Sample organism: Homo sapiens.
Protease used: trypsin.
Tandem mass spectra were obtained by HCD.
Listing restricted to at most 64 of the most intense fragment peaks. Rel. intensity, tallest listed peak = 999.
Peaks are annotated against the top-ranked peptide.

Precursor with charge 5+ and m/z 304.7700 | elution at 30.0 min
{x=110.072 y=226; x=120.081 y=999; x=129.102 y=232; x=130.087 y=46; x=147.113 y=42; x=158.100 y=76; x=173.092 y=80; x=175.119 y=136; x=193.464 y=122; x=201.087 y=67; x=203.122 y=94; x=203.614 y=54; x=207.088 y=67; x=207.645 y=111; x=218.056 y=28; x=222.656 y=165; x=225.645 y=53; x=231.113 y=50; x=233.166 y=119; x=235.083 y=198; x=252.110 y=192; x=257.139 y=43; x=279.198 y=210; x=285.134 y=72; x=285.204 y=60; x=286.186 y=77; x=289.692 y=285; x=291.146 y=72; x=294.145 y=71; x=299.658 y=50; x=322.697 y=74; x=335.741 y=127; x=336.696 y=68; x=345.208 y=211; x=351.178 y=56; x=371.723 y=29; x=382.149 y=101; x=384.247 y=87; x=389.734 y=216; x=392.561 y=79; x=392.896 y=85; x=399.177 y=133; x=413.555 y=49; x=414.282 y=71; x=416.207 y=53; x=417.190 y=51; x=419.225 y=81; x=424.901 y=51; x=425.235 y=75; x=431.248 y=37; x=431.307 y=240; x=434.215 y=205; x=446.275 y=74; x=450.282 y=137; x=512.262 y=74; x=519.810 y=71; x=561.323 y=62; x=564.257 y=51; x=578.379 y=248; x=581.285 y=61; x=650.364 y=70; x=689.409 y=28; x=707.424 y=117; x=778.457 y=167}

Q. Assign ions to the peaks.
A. y1 +K 147.113 | y3 +KR 431.307 | y4 +F 578.379 | y4++ 289.692 | y4+++ 193.464 | y5 +E 707.424 | y6 +A 778.457 | y6++ 389.734 | y7++ +I 446.275 | y8++ +F 519.810 | y9+++ +H 392.561 | b2 +MV 231.113 | y1-H2O 129.102 | y1-NH3 130.087 | y2-H2O 285.204 | y2-NH3 286.186 | y3-NH3 414.282 | y3-NH3++ 207.645 | y5-H2O 689.409 | y5-H2O++ 345.208 | a2 203.122 | int AE-CO 173.092 | int AE 201.087 | int NH 252.110 | int HF-CO 257.139 | int HF 285.134 | int VNH 351.178 | int NHF 399.177 | int NHFI 512.262 | Imm-H 110.072 | Imm-F 120.081 | y9+++ iso1 392.896

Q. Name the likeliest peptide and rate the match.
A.
1. MVNHFIAEFKRK [high, 99%]

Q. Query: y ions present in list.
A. y1, y3, y4, y5, y6, y7, y8 and y9.

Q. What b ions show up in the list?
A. b2.

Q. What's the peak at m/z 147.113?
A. The ion y1 accounts for m/z 147.113: the last residue (K), charge 1+.